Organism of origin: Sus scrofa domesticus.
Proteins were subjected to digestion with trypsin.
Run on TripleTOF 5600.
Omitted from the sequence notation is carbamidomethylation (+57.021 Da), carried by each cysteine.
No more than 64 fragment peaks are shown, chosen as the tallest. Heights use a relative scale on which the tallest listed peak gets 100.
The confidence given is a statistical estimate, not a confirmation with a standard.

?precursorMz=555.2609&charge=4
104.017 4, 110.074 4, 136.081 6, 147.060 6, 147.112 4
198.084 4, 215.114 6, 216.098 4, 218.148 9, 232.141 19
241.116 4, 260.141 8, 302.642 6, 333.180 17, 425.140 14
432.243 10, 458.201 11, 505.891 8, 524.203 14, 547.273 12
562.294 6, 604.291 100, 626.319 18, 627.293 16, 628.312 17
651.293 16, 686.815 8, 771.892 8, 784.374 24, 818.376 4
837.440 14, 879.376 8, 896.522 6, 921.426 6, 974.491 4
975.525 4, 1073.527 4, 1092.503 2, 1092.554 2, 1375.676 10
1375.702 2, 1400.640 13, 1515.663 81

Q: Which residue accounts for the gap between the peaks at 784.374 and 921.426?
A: Taking the difference yields 137.052, in agreement with histidine (H), residue mass 137.059.

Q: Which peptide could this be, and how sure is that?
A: DGDHVLFHHEGGVDVGDVDAK, probability 99%

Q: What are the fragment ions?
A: immonium H (110.074); y1 (147.112); y2 (218.148); y3 (333.180); b4 (425.140); y4 (432.243); b14^3 (505.891); b5 (524.203); y5 (547.273); y6 (604.291); b12^2 (651.293); b7 (784.374); y8 (818.376); b8 (921.426); y10 (974.491); b13 (1400.640); b14 (1515.663)

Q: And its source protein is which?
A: ATP-citrate synthase (ACLY, A0A0B8RW53), residues 128 to 148.

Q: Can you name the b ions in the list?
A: b4, b5, b7, b8, b12, b13 and b14.

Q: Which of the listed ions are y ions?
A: y1, y2, y3, y4, y5, y6, y8 and y10.

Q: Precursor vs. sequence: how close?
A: The calculated m/z equals 555.2594; accordingly, the error equals +2.6 ppm.